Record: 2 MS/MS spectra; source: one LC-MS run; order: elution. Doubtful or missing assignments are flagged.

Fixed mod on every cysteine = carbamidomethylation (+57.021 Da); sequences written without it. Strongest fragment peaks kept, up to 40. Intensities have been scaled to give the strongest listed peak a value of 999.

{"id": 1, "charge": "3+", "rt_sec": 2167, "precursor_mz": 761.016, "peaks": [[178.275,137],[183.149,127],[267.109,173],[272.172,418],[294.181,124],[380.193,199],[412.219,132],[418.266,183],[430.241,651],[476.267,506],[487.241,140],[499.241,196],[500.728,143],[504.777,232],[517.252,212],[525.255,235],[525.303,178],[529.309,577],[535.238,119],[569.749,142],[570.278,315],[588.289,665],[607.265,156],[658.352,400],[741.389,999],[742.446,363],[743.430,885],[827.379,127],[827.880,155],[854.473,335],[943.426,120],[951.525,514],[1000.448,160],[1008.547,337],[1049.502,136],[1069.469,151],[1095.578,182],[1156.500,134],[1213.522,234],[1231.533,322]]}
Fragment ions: y(7)-H3PO4 741.389, b(5) 588.289, y(4) 430.241, y(5) 529.309, y(9)-H3PO4 951.525, y(9)-H3PO4²⁺ 476.267, y(2) 272.172, y(6) 658.352, y(10)-H3PO4 1008.547, y(8)-H3PO4 854.473, b(12) 1231.533, b(5)-H2O 570.278, y(9)²⁺ 525.255, b(12)-H2O 1213.522, y(10)-H3PO4²⁺ 504.777, b(4) 517.252, b(3) 380.193, b(4)-H2O 499.241, y(11)-H3PO4 1095.578, b(2) 267.109, b(9) 1000.448, b(12)-H2O²⁺ 607.265, b(16)-H3PO4²⁺ M+1 827.880, b(10)-H2O 1069.469, b(9)²⁺ 500.728, y(9) 1049.502, b(11)-H2O 1156.500, b(16)-H3PO4²⁺ 827.379, b(8) 943.426, b(10)-H2O²⁺ 535.238
Potential peptides: {"EHLHAPEEGSSGPLT[Phospho]EVGTPR via the M+1 peak": "99%"}
Mods: phosphorylation on T15
Elemental formula: C93H147N28O37P
Share of listed intensity explained: 79%
Bonds covered: 11 of 20
Protein: DNA replication licensing factor MCM3 (MCM3, P24279)
Organism: Saccharomyces cerevisiae

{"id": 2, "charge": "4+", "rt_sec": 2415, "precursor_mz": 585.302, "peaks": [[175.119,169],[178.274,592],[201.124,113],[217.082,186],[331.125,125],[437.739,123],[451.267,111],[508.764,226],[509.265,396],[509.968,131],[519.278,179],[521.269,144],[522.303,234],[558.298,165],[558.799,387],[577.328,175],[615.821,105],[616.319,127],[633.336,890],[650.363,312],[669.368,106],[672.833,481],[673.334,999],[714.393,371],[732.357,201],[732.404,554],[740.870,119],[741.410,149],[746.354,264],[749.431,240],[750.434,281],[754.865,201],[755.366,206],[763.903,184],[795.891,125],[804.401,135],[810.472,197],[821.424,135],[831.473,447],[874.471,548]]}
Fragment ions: none made
Potential peptides: unassigned

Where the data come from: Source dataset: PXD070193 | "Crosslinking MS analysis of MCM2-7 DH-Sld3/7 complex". Organism(s): Saccharomyces cerevisiae. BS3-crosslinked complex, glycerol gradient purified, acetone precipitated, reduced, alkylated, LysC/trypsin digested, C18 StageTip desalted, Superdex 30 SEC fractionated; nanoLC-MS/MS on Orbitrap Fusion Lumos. Sample details: run type: fraction series; material: purified MCM2-7 double hexamer-Sld3/Sld7 protein complex; treatment: BS3 crosslinking; dose: 5 mM BS3; extract: tryptic peptides, size exclusion enriched crosslinked peptides; fraction: SEC fraction 9. enzyme=trypsin. Mass spectrometer used: Orbitrap Fusion Lumos.